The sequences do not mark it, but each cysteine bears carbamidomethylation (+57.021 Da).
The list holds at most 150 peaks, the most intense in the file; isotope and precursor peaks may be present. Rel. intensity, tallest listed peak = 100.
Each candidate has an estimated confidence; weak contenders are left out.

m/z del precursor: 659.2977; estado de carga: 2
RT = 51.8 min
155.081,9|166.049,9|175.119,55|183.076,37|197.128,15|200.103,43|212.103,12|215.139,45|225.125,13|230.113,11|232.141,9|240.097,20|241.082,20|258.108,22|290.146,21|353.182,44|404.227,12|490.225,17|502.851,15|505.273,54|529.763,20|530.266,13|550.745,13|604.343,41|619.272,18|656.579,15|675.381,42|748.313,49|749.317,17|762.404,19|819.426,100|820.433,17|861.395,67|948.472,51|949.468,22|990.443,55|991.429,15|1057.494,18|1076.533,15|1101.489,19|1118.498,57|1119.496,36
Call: AQQELEEAEDR 99%
Modified residues: none | Elemental formula: C52H84N16O24 | Matched intensity: 45% | Backbone bonds with an ion: 8 of 10 | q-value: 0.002 | Precursor neutral mass: 1316.581 Da
What each peak is:
mz,ion
175.119,y1
290.146,y2
490.225,y4
619.272,y5
748.313,y6
861.395,y7
990.443,y8
1118.498,y9
200.103,b2
550.745,y9-H2O^2
183.076,b2-NH3
230.113,int(QE-CO)
240.097,int(QE-H2O)
258.108,int(QE)
749.317,y6 13C
1119.496,y9 13C
Further peaks fit a co-eluting peptide: EIQEGSAVTATGR (2+, m/z 659.83): y2 232.141, y4 404.227, y5 505.273, y6 604.343, y7 675.381, y10 948.472, y11 1076.533

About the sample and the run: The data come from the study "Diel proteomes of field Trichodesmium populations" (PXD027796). Field populations of the nitrogen-fixing cyanobacterium Trichodesmium were sampled over a diel cycle in the subtropical Atlantic to follow day-night oscillations of the proteome. Colonies were collected in biological triplicate at several time points, and the study asks how photosynthesis and nitrogen fixation can occur together during the day. Recorded for this sample: organism: Trichodesmium; material: colonies of mixed morphology; setting: open ocean surface, subtropical Atlantic; extract: SDS protein extract, tryptic digest. Digested with trypsin. Instrument = Q Exactive HF.